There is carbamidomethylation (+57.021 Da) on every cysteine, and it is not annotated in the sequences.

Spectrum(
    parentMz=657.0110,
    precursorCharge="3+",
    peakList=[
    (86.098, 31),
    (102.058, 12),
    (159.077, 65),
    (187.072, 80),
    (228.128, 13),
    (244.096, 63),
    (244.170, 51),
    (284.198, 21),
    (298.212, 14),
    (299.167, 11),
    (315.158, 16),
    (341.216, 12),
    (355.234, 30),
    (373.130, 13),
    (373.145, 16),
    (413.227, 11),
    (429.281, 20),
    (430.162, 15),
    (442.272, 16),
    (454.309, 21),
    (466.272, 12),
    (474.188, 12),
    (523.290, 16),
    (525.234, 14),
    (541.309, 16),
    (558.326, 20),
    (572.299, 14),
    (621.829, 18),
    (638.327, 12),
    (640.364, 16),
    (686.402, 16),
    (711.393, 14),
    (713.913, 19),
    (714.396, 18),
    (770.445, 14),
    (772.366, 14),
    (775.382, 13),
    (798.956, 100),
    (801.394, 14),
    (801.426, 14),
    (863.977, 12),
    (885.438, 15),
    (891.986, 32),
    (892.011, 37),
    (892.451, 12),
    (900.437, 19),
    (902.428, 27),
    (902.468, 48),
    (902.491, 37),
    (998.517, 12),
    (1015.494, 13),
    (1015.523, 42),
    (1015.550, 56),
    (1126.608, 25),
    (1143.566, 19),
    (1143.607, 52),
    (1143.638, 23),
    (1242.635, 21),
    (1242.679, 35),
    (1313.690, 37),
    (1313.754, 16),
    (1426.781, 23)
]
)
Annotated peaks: 244.170 is y2 | 429.281 is y4 | 558.326 is y5 | 801.394 is y7 | 902.468 is y8 | 1015.550 is y9 | 1143.607 is y10 | 572.299 is y10++ | 1242.679 is y11 | 621.829 is y11++ | 1313.690 is y12 | 1426.781 is y13 | 713.913 is y13++ | 770.445 is y14++ | 798.956 is y15++ | 891.986 is y17++ | 187.072 is b2 | 244.096 is b3 | 373.130 is b4 | 430.162 is b5 | 355.234 is y3-NH3 | 541.309 is y5-NH3 | 885.438 is y8-NH3 | 998.517 is y9-NH3 | 525.234 is b6-H2O | 638.327 is b7-H2O | 159.077 is a2 | 284.198 is GLL internal | 298.212 is LLA internal | 474.188 is TDQE internal | 86.098 is immonium L/I
Likeliest peptide: DAGEGLLAVQITDQEGKPK
Estimated confidence: 0.99
Elemental formula: C84H141N23O31 | Monoisotopic mass: 1968.0164 Da | Error: -2.6 ppm | Matched intensity: 63% | Bonds covered: 14 of 18 | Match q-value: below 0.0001 | Source protein: Filamin-B (FLNB, O75369) | Taxon: Homo sapiens | Measured neutral mass: 1968.011 Da | Residues the ladder does not order: D1-A2, D13-Q14, G16-K17, P18-K19

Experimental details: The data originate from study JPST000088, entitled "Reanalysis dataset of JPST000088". Species sampled: Homo sapiens. Digestion protease: trypsin. Instrument = TripleTOF 5600.